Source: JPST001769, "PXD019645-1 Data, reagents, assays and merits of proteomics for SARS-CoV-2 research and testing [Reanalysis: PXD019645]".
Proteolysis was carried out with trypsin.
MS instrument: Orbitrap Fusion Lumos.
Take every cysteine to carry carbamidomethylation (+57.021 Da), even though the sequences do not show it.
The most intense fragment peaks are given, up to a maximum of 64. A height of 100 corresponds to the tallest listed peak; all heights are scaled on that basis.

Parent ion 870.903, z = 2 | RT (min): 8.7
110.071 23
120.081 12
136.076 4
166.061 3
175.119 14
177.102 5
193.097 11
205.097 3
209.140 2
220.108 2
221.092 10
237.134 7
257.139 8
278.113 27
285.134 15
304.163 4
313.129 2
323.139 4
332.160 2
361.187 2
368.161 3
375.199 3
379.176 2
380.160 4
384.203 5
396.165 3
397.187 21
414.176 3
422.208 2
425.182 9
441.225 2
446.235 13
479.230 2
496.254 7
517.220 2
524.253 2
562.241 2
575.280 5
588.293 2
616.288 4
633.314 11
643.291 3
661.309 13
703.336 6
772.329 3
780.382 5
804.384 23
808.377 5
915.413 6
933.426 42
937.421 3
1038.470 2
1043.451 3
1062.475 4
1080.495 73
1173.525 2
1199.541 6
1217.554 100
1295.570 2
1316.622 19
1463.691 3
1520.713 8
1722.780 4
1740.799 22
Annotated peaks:
y10 1217.554
y9 1080.495
y8 933.426
b3 278.113
imm(H) 110.071
y7 804.384
prec 1740.799
a4 397.187
y11 1316.622
HF internal 285.134
y1 175.119
b6 661.309
y4 446.235
imm(F) 120.081
a2 193.097
a6 633.314
b2 221.092
b4 425.182
HF-CO internal 257.139
y13 1520.713
VH internal 237.134
a5 496.254
y6 703.336
y8-H2O 915.413
y10-H2O 1199.541
b7 808.377
y5 575.280
GF-CO internal 177.102
FVH internal 384.203
a7 780.382
y9-H2O 1062.475
imm(Y) 136.076
y2 304.163
y3 375.199
HFE-H2O internal 396.165
b8 937.421
YGF internal 368.161
HFE internal 414.176
GF internal 205.097
y12 1463.691
GFVH internal 441.225
VH-CO internal 209.140
b9 1038.470
b5 524.253
b11 1295.570
Best hit: GYGFVHFETQEAAER
Chance of being right: 0.99
Not ruled out: none found
Mods: none
Chemical formula: C78H109N21O25
Calculated mass: 1739.7903 Da
Observed mass: 1739.791 Da
Residues whose order the peaks leave open: G1-Y2